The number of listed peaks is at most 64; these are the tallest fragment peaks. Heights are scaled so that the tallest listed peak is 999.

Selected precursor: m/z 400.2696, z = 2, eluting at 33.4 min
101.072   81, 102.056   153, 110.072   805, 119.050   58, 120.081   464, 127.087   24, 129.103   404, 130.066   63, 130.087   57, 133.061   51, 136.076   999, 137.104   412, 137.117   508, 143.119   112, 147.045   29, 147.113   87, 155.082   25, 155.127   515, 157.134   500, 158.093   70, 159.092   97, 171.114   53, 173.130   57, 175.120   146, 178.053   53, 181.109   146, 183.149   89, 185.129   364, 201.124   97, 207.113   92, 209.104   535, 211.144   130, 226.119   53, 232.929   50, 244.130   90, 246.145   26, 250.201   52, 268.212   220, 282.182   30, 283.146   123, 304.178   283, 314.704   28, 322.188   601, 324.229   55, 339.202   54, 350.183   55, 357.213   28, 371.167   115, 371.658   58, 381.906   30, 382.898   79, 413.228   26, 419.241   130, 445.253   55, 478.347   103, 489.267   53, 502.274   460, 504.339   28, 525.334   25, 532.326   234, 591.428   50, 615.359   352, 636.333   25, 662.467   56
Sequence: HAIPIIK(+8)
ID confidence: near certain, 99%
Also possible: none
Elemental formula: C32[13C]6H66N8[15N]2O8 | Theoretical neutral mass: 798.5207 Da | Precursor error: +4.9 ppm | Share of listed intensity explained: 40% | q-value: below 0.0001 | Observed mass: 798.525 Da | Order taken from the database: none
What each peak is: {"imm(H)": 110.072, "y1-H2O+": 137.117, "y1+": 155.127, "a2+": 181.109, "b2+": 209.104, "y2-H2O+": 250.201, "y2+": 268.212, "internal AIP": 282.182, "b3-H2O+": 304.178, "b3+": 322.188, "internal IPI": 324.229, "b4+": 419.241, "y4+": 478.347, "b5+": 532.326, "y5+": 591.428, "y6+": 662.467}

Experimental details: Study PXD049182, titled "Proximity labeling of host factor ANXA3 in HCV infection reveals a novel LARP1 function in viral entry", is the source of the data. Sample conditions: organism: Homo sapiens; hepatitis C virus; strain: Huh7.5; material: cell lysate streptavidin pull-down; extract: biotinylated proteins, streptavidin enrichment, in-gel trypsin digest. The peptides come from proteins digested with trypsin. Run on Q Exactive, fragmented with HCD.